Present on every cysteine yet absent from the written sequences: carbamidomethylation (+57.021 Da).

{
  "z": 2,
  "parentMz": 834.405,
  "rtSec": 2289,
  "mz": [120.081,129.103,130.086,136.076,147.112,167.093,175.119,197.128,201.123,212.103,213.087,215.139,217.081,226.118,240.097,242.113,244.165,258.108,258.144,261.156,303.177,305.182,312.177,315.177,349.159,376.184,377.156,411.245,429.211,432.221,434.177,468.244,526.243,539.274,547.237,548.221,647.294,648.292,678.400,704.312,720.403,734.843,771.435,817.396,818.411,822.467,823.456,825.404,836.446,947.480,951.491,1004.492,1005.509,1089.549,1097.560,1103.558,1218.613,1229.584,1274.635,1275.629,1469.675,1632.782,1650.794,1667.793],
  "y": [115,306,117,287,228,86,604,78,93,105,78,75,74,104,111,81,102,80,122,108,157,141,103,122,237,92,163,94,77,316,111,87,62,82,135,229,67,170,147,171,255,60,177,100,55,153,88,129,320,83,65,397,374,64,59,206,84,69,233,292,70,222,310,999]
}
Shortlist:
* QAGHGNVGISVTDEAGR [confident, 99%]
Modifications: none
Share of listed intensity explained: 37%
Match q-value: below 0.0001
Precursor neutral mass: 1666.795 Da
Peak identities: 175.119 = y1 | 240.097 = b3-NH3 | 258.108 = EAG internal | 258.144 = GIS internal | 303.177 = y3 | 377.156 = b4-NH3 | 432.221 = y4 | 434.177 = b5-NH3 | 547.237 = y5 | 548.221 = b6-NH3 | 647.294 = b7-NH3 | 648.292 = y6 | 704.312 = b8-NH3 | 817.396 = b9-NH3 | 825.404 = precursor-H2O²⁺ | 947.480 = y9 | 1004.492 = y10 | 1103.558 = y11 | 1274.635 = y13 | 1275.629 = y13 iso1

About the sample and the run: The biological material was derived from Schistosoma mansoni. Experimental condition: material: male posterior third (back end); time: adult, 45 days after mouse infection; sex: male. Proteolysis was carried out with trypsin.